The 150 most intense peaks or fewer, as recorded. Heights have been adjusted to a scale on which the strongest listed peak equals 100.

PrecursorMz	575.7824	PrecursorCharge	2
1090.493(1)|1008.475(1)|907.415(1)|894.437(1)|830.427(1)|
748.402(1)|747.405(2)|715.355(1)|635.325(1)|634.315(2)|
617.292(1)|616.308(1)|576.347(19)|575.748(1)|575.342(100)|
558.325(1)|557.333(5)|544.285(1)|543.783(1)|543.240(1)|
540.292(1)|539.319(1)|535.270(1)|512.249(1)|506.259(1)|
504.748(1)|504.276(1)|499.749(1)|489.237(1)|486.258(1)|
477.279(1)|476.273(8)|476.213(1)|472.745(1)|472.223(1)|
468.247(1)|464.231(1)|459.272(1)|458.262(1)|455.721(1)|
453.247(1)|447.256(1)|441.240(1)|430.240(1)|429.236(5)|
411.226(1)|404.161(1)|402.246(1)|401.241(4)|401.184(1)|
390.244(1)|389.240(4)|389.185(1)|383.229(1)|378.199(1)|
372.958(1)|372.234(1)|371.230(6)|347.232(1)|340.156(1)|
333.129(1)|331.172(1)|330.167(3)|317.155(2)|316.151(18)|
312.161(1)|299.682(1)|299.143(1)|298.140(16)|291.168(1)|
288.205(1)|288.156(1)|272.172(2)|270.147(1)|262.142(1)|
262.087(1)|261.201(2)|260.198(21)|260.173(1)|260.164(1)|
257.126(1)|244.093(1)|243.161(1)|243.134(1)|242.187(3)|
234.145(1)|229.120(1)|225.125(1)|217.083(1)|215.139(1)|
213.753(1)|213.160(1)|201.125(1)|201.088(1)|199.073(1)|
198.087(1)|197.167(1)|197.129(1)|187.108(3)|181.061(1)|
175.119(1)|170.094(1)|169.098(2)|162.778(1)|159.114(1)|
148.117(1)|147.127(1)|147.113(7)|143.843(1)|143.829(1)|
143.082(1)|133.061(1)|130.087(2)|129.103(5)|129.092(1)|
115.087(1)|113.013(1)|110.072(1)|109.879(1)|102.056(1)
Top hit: AANM[+15.9949]LQQSGSK
Match confidence: 0.90
PTMs: oxidation on M4
Theoretical neutral mass: 1149.5448 Da
Share of listed intensity explained: 11%
Cleavages seen: 9 of 10
From protein: ATP-dependent DNA helicase Q1 (RECQL, P46063)
Location: 627-637
Species: Homo sapiens
Neutral mass: 1149.550 Da
Residues whose order the peaks leave open: none
Annotated peaks: 147.113 (y1), 129.103 (y1-H2O), 747.405 (y7), 130.087 (y1-NH3), 634.315 (y6), 378.199 (y4), 506.259 (y5), 617.292 (y6-NH3), 115.087 (a2), 234.145 (y2), 894.437 (y8), 543.783 (precursor-CH4SO^2), 143.082 (b2), 489.237 (y5-NH3), 257.126 (b3), 291.168 (y3), 748.402 (y7+i), 544.285 (precursor-CH4SO^2+i), 404.161 (b4), 504.748 (y9^2), 472.745 (y9-CH4SO^2), 616.308 (y6-H2O), 1008.475 (y9), 148.117 (y1+i), 635.325 (y6+i), 453.247 (b5-CH4SO)

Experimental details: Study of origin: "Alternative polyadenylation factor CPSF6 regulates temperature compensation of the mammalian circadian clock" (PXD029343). The sample was prepared from Homo sapiens. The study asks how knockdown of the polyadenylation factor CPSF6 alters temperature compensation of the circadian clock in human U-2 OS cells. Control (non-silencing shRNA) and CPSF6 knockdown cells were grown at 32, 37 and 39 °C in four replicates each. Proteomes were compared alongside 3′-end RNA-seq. Recorded for this sample: strain: U-2 OS; material: cells. Proteins were digested with trypsin. Precursors were fragmented using HCD; instrument: Q Exactive HF.